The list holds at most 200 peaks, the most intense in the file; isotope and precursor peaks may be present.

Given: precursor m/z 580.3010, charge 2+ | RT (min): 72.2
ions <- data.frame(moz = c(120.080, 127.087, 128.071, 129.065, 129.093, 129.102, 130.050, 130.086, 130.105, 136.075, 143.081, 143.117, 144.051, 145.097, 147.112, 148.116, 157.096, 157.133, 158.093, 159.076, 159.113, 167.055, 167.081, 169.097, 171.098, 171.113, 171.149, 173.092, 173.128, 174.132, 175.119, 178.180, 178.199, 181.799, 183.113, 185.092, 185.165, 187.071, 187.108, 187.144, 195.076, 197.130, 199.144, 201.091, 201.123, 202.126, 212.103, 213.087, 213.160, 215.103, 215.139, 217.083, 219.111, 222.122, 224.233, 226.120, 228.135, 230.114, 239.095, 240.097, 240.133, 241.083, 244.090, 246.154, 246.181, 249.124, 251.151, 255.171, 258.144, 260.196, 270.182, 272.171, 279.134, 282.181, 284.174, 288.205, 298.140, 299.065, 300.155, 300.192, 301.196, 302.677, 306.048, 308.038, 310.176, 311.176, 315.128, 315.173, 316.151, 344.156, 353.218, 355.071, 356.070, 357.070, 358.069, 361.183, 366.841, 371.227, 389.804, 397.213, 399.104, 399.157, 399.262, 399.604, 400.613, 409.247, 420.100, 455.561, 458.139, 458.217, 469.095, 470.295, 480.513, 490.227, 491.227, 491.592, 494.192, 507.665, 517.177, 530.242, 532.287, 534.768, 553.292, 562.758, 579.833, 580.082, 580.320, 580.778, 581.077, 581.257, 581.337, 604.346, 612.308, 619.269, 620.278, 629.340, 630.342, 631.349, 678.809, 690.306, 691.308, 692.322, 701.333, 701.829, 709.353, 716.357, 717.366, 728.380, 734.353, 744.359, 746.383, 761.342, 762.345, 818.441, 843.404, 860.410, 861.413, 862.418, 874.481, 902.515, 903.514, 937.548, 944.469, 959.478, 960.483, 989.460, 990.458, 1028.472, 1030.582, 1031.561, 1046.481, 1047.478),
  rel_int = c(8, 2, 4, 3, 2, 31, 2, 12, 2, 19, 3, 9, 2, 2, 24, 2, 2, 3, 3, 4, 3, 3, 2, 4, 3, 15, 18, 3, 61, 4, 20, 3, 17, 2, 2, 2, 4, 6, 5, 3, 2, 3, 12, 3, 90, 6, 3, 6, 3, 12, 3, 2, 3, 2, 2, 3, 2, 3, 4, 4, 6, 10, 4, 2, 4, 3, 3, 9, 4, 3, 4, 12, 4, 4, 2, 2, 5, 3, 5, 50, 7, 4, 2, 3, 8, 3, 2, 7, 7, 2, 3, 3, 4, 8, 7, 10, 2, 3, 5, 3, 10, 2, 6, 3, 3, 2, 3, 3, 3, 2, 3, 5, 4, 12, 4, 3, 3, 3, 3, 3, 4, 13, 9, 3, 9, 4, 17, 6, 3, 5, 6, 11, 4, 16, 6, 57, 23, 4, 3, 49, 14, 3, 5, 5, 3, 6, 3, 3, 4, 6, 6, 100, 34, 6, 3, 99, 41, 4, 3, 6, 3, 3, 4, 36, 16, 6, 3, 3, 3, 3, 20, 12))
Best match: SLVVAAEEGER
Conf.: very high, 99%
Next best: none in contention
Modifications: none; Calculated mass: 1158.5881 Da; Precursor mass error: -0.5 ppm; Share of listed intensity explained: 51%; Protein: Integrin alpha-IIb (ITGA2B, P08514); Residues: 789-799; Species: Homo sapiens; Neutral mass: 1158.587 Da; Order taken from the database: S1-L2, G9-E10
Fragment annotation: 143.081 (internal AA), 143.117 (internal VA-CO), 158.093 (y1-NH3), 159.076 (internal EG-CO), 171.113 (internal VA), 171.149 (internal VV-CO), 173.128 (a2), 174.132 (a2 13C), 175.119 (y1), 183.113 (b2-H2O), 185.165 (internal LV-CO), 187.071 (internal EG), 199.144 (internal VV), 201.123 (b2), 202.126 (b2 13C), 213.160 (internal LV), 270.182 (internal VVA), 282.181 (b3-H2O), 300.192 (b3), 301.196 (b3 13C), 344.156 (y3-NH3), 361.183 (y3), 399.262 (b4), 470.295 (b5), 490.227 (y4), 491.227 (y4 13C), 619.269 (y5), 690.306 (y6), 691.308 (y6 13C), 761.342 (y7), 762.345 (y7 13C), 860.410 (y8), 861.413 (y8 13C), 862.418 (y8 13C2), 959.478 (y9), 960.483 (y9 13C)

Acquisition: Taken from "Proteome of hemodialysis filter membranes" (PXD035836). The sample derives from Homo sapiens. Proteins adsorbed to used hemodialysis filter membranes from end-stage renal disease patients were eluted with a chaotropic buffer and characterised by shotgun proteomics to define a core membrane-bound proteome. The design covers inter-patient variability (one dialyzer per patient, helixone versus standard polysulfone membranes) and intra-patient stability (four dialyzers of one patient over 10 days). Experimental condition: material: hemodialysis membrane eluate; clinical group: end stage renal disease; treatment: hemodialysis; extract: chaotropic buffer elution; method: Orbitrap Fusion Lumos. The proteins had been digested by trypsin. The method of fragmentation was HCD.